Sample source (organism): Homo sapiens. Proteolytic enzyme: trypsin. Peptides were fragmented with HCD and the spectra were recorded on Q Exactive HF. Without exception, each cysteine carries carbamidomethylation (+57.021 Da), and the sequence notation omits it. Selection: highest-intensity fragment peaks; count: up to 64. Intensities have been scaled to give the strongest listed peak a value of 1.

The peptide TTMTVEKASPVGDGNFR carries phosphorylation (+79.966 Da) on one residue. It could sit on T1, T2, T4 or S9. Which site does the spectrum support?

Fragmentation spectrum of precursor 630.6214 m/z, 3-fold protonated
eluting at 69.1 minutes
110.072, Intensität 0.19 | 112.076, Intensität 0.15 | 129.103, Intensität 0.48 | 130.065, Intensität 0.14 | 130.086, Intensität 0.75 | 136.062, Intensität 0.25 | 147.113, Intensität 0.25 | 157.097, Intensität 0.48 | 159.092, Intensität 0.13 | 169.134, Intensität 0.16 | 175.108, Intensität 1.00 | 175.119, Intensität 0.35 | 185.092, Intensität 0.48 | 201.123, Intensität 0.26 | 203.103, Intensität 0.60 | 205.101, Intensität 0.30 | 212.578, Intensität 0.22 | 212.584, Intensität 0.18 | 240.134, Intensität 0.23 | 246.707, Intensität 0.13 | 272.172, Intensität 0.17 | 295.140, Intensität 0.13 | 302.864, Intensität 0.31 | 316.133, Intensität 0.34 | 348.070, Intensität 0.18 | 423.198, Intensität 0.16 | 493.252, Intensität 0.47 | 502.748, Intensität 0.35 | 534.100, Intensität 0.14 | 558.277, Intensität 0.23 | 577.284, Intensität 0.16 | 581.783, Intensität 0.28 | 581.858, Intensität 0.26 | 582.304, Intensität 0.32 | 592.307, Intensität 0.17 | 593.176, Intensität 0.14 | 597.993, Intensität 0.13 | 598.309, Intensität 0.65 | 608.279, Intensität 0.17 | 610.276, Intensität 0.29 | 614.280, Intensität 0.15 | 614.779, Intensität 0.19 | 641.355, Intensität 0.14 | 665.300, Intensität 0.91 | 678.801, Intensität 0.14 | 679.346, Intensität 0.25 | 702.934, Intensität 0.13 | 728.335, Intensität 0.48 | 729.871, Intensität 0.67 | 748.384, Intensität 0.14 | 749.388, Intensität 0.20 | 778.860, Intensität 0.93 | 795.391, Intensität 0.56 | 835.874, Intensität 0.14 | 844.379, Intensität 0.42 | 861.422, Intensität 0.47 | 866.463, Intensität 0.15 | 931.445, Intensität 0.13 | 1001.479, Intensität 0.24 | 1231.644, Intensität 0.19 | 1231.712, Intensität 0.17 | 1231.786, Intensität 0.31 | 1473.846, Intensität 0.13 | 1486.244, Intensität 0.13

Assigned site S9: TTMTVEKAS(ph)PVGDGNFR. Agreement with y11++ at 614.280, y12++ at 678.801 and y13++ at 728.335 is found for S9 but not for T4. Checked against b2 at 203.103, y13++ at 728.335 and y14++ at 778.860: S9 fits, no fit for T2. On the basis of b2 at 203.103, y13++ at 728.335 and y14++ at 778.860, the site that fits is S9, not T1.

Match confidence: high
Assignments: y1 at 175.119, y4 at 493.252, y5 at 608.279, y6 at 665.300, y8 at 861.422, y11++ at 614.280, y12++ at 678.801, y13++ at 728.335, y14++ at 778.860, y15++ at 844.379, b2 at 203.103, y10-H3PO4 at 1001.479, y13-H3PO4++ at 679.346, y14-H3PO4++ at 729.871, y15-H3PO4++ at 795.391, y15-NH3++ at 835.874, b2-H2O at 185.092, b3-H2O at 316.133, a2 at 175.108, internal VG-CO at 129.103, internal VG at 157.097, internal TV at 201.123, y11++ isotope at 614.779